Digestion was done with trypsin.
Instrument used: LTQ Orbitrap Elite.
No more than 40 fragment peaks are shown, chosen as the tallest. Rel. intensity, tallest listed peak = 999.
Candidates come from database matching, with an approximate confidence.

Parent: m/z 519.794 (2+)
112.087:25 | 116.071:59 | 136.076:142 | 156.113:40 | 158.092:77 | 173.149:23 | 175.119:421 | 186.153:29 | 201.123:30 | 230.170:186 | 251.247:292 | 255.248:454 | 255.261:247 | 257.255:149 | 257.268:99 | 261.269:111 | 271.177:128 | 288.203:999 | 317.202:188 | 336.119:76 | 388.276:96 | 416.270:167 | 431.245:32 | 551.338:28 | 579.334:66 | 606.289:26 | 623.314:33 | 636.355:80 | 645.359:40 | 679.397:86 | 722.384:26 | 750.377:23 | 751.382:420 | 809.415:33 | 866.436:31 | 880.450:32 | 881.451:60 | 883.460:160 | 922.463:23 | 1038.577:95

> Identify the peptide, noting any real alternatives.
(+229.16)-SVYGDIR (confident, 99%)

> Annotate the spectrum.
288.203 [y2], 175.119 [y1], 751.382 [b5], 317.202 [b1], 230.170 [tag ion], 416.270 [b2], 136.076 [imm Y], 271.177 [y2-NH3], 388.276 [a2], 1038.577 [prec], 636.355 [b4], 158.092 [y1-NH3], 336.119 [YGD internal], 579.334 [b3], 623.314 [y5], 551.338 [a3], 606.289 [y5-NH3], 722.384 [y6], 112.087 [imm R-NH3]